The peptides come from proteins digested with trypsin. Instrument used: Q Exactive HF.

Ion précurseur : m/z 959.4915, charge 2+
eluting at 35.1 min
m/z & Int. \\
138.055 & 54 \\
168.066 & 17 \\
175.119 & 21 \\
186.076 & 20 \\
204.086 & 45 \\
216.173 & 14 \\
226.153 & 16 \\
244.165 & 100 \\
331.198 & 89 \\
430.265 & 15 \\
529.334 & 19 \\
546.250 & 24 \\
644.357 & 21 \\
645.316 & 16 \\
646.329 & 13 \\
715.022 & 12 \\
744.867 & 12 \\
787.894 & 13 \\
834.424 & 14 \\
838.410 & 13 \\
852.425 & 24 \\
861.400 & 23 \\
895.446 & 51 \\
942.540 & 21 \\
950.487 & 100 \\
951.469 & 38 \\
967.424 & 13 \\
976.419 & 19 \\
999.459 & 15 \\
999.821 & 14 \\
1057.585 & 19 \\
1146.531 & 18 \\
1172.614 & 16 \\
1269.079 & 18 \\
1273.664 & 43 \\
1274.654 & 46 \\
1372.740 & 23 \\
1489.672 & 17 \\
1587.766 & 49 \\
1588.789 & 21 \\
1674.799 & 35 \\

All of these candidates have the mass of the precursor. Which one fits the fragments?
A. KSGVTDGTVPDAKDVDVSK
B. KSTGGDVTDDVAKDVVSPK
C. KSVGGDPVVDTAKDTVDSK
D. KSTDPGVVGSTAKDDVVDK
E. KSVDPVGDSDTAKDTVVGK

Answer: B
Per candidate, the matched b and y ions number 4 for A, 18 for B, 1 for C, 1 for D and 2 for E.

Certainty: 0.99
Peaks accounted for: 244.165 y2; 331.198 y3; 430.265 y4; 529.334 y5; 644.357 y6; 1057.585 y10; 1172.614 y11; 1273.664 y12; 1372.740 y13; 895.446 y18 2+; 546.250 b6; 645.316 b7; 861.400 b9; 976.419 b10; 1146.531 b12; 744.867 b15 2+; 1587.766 b16; 1674.799 b17; 226.153 y2-H2O; 950.487 parent-H2O 2+